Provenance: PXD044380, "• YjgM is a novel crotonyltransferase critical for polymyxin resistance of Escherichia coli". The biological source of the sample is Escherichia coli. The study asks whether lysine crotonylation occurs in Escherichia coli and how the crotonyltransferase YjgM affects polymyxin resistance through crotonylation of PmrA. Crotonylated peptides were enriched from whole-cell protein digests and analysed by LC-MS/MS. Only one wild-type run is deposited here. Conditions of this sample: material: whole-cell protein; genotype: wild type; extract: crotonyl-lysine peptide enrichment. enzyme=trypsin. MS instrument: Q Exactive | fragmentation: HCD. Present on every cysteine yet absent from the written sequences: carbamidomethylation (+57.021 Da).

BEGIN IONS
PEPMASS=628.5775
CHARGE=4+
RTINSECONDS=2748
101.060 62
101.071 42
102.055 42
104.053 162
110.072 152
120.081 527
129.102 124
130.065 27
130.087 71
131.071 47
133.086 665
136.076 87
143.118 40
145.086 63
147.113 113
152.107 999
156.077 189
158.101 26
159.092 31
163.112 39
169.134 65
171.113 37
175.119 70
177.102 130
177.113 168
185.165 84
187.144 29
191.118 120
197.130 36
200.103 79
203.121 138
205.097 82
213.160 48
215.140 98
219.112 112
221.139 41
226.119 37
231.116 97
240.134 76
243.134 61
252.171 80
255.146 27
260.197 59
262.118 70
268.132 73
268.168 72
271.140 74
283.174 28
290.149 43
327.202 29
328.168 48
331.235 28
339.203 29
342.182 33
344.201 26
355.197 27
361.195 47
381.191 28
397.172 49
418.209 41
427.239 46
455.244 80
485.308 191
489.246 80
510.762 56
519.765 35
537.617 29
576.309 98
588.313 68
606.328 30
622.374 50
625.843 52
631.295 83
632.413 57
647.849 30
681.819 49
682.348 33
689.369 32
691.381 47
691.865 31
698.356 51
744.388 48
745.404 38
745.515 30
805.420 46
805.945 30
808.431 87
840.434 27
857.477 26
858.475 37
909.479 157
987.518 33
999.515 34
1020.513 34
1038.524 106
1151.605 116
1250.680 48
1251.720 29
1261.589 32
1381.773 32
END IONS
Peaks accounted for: y1 +K 147.113, y2 +L 260.197, y3 +A 331.235, y5 +PG 485.308, y6 +H 622.374, y8 +GE 808.431, y9 +T 909.479, y9^2 455.244, y10 +E 1038.524, y10^2 519.765, y11 +L 1151.605, y11^2 576.309, y12 +V 1250.680, y12^2 625.843, b2 +FA 219.112, b3 +A 290.149, b4 +Q 418.209, b5 +A 489.246, b6 +V 588.313, y1-18 129.102, y1-17 130.087, y10-18 1020.513, y10-18^2 510.762, y13-18^2 682.348, a2 191.118, internal PGA 226.119, internal AAQ 271.140, internal PGAL 339.203, internal MVL 344.201, internal SAK(+68.03) 355.197, internal K(+68.03)MV 427.239, imm. Q 101.071, imm. E 102.055, imm. M 104.053, imm. H 110.072, imm. F 120.081
Proposed peptide: FAAQAVMGSAK(+68.03)MVLETGEHPGALK, probable, 90%
Modified residues: crotonylation on K11 | Formula: C111H179N29O33S2 | Error: +5.9 ppm | Explained intensity: 38% | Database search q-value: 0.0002 | From protein: Pyrroline-5-carboxylate reductase (proC, P0A9L8) | Species: Escherichia coli | Neutral mass: 2510.281 Da | Stretches of unproven order: F1-A2, M7-M12, G17-E18, P20-G21